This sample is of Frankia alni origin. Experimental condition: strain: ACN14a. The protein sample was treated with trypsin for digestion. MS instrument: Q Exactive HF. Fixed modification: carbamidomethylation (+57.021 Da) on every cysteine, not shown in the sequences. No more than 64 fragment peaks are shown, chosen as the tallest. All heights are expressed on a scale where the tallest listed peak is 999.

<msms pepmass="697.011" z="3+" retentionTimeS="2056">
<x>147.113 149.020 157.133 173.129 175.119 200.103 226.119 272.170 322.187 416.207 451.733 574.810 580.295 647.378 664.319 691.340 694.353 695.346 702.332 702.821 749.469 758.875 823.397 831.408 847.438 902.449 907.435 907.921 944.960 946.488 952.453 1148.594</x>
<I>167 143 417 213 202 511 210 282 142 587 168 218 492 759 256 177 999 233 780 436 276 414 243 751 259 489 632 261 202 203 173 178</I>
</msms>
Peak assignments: y1 +R (175.119) | y6 (694.353) | y7 +H (831.408) | y7(2+) (416.207) | y8 +A (902.449) | y8(2+) (451.733) | y13(2+) (702.332) | y14(2+) +L (758.875) | y15(2+) +E (823.397) | y17(2+) +DK (944.960) | a2 (173.129) | parent-17(3+) (691.340) | int. LAH (322.187)
Leading candidate: VTDKELSDADLAHGGELYR
Confidence: good, 90%
Molecular formula: C89H141N25O33; Monoisotopic mass: 2088.0124 Da; Backbone bonds with an ion: 8 of 18; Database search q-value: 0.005; Source protein: Cytochrome bc1 complex cytochrome c subunit (qcrC, Q0RFJ2); Location: 178-196; Neutral mass: 2088.011 Da; Order not shown by the fragments: V1-T2, D3-K4, S7-L11, G14-Y18